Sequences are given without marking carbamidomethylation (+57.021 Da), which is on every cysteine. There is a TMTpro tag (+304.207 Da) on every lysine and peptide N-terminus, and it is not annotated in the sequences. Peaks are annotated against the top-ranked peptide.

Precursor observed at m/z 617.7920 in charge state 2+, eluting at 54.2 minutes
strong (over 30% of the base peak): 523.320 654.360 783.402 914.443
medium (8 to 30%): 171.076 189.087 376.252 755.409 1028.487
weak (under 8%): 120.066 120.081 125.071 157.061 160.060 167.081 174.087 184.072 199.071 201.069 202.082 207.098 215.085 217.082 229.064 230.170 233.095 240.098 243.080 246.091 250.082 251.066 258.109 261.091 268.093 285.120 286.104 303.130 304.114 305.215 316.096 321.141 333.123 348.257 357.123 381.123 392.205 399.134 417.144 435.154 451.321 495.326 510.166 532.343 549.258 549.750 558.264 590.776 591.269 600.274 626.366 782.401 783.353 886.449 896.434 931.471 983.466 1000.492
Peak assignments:
120.066	y1
207.098	y2
321.141	y3
376.252	b1
523.320	b2
654.360	b3
783.402	b4
914.443	b5
1028.487	b6
189.087	y2-18
303.130	y3-18
304.114	y3-17
435.154	y4-17
896.434	b5-18
348.257	a1
495.326	a2
626.366	a3
755.409	a4
886.449	a5
1000.492	a6
174.087	internal NS-28
184.072	internal NS-18
202.082	internal NS
233.095	internal ME-28
243.080	internal ME-18
246.091	internal MN
261.091	internal ME
333.123	internal MNS
120.081	immonium F
305.215	cleaved tag
Plausible peptides:
1. AFMEMNST - 99%
Molecular formula: C46[13C]7H84N10[15N]2O17S2
Monoisotopic mass: 1233.5694 Da
Precursor error: +0.0 ppm
Intensity explained: 79%
Bonds covered: 7 of 7
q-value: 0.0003
Source protein: Serine/threonine-protein phosphatase 2A 56 kDa regulatory subunit epsilon isoform (Ppp2r5e, Q61151)
Location: 413-420
Protein's organism: Mus musculus
Neutral mass: 1233.569 Da
Specificity: one end was not made by the enzyme

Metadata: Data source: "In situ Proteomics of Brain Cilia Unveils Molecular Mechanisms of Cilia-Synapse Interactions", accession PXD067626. Organism(s): Mus musculus. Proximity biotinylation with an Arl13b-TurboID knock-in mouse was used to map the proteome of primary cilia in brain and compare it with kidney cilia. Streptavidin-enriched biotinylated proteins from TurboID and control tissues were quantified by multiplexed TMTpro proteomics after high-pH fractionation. The sample: extract: streptavidin-enriched biotinylated proteins; fraction: fraction 5. Proteins were digested with trypsin. The technique used to fragment the peptides was HCD.